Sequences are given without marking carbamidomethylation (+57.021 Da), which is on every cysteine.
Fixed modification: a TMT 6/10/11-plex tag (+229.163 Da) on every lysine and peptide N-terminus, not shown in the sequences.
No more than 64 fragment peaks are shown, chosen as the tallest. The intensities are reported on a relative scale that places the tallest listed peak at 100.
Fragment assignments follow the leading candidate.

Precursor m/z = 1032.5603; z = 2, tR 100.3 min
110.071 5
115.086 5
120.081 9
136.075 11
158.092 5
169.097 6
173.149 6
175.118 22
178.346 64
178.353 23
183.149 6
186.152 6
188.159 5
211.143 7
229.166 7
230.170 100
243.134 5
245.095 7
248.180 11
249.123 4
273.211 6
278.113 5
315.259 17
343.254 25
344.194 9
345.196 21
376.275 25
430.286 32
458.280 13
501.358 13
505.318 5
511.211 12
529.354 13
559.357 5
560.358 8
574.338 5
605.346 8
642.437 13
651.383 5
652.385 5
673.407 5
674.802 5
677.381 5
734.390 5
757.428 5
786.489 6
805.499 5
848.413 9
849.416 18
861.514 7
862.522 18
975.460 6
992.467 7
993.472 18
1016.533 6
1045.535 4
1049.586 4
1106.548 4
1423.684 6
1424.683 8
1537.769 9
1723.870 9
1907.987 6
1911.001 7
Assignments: 136.075 is immonium Y; 158.092 is y1-NH3+; 175.118 is y1+; 230.170 is tag ion; 315.259 is a1+; 343.254 is b1+; 430.286 is b2+; 501.358 is a3+; 529.354 is b3+; 559.357 is y5+; 642.437 is b4+; 805.499 is b5+; 1016.533 is y9+
Peptide matches: {"LSVLYNEAQEELSALR": 0.99}
Chemical formula: C88[13C]4H151N22[15N]O30
Precursor mass error: -2.0 ppm
Species: Homo sapiens
Neutral mass: 2063.106 Da
Order not fixed by the main ion series: N6-E7, A8-E11, L12-L15

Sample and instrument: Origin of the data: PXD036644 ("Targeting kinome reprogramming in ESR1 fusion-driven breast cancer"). Species listed for the study: Homo sapiens and Mus musculus. Conditions of this sample: material: patient-derived xenograft tumor; clinical group: ER-positive breast cancer; fraction: 04. Cleavage enzyme: trypsin. These are HCD spectra acquired on LTQ Orbitrap.